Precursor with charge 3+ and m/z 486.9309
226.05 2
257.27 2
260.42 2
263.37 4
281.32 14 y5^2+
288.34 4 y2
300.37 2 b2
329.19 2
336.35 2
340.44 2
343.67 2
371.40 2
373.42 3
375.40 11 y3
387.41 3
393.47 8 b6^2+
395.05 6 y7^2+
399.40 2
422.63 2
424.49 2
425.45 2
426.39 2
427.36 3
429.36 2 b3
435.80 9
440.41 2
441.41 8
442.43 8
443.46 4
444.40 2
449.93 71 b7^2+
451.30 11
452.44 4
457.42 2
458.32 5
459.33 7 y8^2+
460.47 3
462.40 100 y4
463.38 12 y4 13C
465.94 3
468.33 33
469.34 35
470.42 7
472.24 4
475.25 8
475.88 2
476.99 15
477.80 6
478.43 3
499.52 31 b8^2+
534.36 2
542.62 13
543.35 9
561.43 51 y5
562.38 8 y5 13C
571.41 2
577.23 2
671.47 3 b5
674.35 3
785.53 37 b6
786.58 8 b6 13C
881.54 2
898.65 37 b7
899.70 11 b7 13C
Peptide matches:
#1 [Carbamidomethyl]-LEELENLVSSLR | 65%
#2 LE[Carbamidomethyl]ELENLVSSLR | 5%
These differ only in where the modification sits.
Observed mass: 1457.771 Da

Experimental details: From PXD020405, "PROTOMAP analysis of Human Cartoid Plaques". Sample origin: Homo sapiens. Digestion enzyme: trypsin. Spectra were acquired by CID fragmentation. Fragment masses are of low resolution, good to about 0.5 m/z.